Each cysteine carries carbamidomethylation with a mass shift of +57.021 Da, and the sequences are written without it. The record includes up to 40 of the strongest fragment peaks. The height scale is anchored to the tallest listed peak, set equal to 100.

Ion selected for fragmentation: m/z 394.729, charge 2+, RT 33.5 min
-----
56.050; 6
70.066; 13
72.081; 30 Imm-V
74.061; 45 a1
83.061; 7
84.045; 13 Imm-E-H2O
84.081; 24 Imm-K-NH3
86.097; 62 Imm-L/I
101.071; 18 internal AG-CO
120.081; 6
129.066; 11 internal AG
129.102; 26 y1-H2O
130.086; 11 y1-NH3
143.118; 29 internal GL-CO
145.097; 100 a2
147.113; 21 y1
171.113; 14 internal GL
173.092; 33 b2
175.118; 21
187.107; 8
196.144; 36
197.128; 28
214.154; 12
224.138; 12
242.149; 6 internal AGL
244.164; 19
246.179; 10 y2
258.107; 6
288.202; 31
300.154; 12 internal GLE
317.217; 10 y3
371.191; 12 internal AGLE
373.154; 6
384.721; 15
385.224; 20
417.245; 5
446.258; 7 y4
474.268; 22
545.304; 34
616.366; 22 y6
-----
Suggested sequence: TAGLEAVK
Assignment confidence: highly likely
Alternative assignments: QLTEAVK (less likely)
More than one peptide fits the precursor and some of the fragments.
Monoisotopic mass: 787.4440 Da; Explained intensity: 63%; Bonds covered: 5 of 7; Taxon: Bacillus atrophaeus; Observed mass: 787.443 Da

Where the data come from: Biological source: Bacillus atrophaeus ATCC 9372. Sample conditions: strain: ATCC 9372; material: spores; extract: SDS-PAGE single band, trypsin digest. Digestion protease: trypsin. Instrument = Q Exactive HF.